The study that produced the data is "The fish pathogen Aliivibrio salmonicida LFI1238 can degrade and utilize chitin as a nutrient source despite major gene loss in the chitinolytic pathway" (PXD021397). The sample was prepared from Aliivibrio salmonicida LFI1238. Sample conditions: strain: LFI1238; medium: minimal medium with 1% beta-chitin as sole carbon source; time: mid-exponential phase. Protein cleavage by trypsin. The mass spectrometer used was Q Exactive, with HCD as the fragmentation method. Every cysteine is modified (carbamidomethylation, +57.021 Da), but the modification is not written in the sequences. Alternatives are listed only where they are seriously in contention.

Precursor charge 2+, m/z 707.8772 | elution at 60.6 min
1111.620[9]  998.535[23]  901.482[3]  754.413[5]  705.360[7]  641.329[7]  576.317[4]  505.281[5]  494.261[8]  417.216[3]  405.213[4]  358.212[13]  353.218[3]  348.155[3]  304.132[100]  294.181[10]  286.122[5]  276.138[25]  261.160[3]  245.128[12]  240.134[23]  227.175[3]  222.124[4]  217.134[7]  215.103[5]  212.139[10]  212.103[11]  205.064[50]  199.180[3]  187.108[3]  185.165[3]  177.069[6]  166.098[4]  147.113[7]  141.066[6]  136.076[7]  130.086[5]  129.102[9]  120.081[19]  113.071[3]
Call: M(+15.99)GVLPFLFAEFK [99%]
Mods: oxidation on M1
Formula: C70H103N13O16S
Calculated monoisotopic mass: 1413.7366 Da
Precursor mass error: +2.3 ppm
Share of listed intensity explained: 87%
Precursor neutral mass: 1413.740 Da
Peaks accounted for:
* 147.11 = y1+
* 294.18 = y2+
* 494.26 = y4+
* 641.33 = y5+
* 754.41 = y6+
* 901.48 = y7+
* 998.54 = y8+
* 1111.62 = y9+
* 205.06 = b2+
* 304.13 = b3+
* 417.22 = b4+
* 129.10 = y1-H2O+
* 130.09 = y1-NH3+
* 405.21 = y3-H2O+
* 141.07 = b2-CH4SO+
* 240.13 = b3-CH4SO+
* 286.12 = b3-H2O+
* 353.22 = b4-CH4SO+
* 177.07 = a2+
* 276.14 = a3+
* 217.13 = PF-CO internal
* 245.13 = PF internal
* 261.16 = FL internal
* 348.16 = FAE internal
* 358.21 = LPF internal
* 505.28 = PFLF internal
* 576.32 = PFLFA internal
* 705.36 = PFLFAE internal
* 120.08 = imm. F